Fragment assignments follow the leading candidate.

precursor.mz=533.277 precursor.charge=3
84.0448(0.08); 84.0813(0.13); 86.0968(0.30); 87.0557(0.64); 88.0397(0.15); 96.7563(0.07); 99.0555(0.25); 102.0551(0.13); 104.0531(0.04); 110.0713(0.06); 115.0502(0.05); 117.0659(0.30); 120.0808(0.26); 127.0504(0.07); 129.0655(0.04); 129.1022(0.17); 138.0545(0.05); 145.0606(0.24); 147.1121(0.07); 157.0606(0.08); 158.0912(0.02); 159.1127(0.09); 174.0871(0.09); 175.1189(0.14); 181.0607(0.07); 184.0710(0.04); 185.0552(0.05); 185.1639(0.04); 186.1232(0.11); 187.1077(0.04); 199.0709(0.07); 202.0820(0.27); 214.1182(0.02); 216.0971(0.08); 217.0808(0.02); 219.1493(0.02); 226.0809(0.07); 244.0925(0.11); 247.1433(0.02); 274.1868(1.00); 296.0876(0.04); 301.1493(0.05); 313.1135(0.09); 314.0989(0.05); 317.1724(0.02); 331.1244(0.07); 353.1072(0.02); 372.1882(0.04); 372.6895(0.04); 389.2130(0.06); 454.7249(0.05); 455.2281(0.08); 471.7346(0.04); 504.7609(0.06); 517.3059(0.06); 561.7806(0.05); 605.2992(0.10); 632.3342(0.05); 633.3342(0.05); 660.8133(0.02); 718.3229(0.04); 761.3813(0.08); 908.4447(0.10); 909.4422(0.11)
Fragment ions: 84.0448 immonium E-H2O; 84.0813 immonium K-NH3; 86.0968 immonium L/I; 87.0557 a1; 102.0551 immonium E; 110.0713 immonium H; 129.1022 y1-H2O; 147.1121 y1; 174.0871 a2; 184.0710 b2-H2O; 185.0552 b2-NH3; 202.0820 b2; 313.1135 b3-H2O; 314.0989 b3-NH3; 331.1244 b3; 471.7346 y9^2
Hits:
1. NSEIIVASHNEGTVK	0.90
Modifications: none
Chemical formula: C67H112N20O25
Backbone bonds with an ion: 4 of 14
Observed mass: 1596.809 Da
Residues whose order the peaks leave open: N1-S2, I4-V6, A7-V14
Further peaks fit a co-eluting peptide: GSNESNVFEDKDVR, 3+, precursor 532.58. Ions: 145.0606 b2; 175.1189 y1; 274.1868 y2; 389.2130 y3; 517.3059 y4; 632.3342 y5; 761.3813 y6; 908.4447 y7

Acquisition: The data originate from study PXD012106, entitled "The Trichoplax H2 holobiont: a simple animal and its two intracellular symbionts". Species of origin: Trichoplax sp. H2. The sample: material: whole animals. Digestion: trypsin. Acquired on Q Exactive with HCD.